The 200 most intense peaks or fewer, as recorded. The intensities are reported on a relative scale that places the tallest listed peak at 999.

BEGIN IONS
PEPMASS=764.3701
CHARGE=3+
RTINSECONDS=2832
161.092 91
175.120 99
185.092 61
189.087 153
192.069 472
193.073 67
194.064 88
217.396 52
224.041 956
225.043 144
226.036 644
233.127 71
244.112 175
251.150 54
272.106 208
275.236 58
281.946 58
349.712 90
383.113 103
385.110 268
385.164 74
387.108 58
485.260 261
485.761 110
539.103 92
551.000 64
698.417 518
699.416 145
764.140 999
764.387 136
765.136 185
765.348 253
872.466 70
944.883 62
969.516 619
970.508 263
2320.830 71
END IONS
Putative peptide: TSGFGSGKPSEASEPC[+71.0371]PAELLR (confidence 60%)
Peak identities: 969.516 y8 | 698.417 y6 | 485.260 y8²⁺ | 189.087 b2 | 699.416 y6 M+1 | 485.761 y8²⁺ M+1 | 175.120 y1 | 161.092 a2 | 349.712 y6²⁺ | 872.466 y7

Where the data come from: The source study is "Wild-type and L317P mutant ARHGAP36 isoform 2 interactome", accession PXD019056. The sample analysed here came from Mus musculus. Sample details: strain: NIH-3T3; material: fibroblast cells; treatment: retroviral transduction of ARHGAP36-LAP; time: 24 hours after transduction; medium: DMEM with 10% calf serum; extract: LAP tandem affinity purification (anti-GFP and S-protein beads), on-bead digest. The protein sample was treated with trypsin for digestion.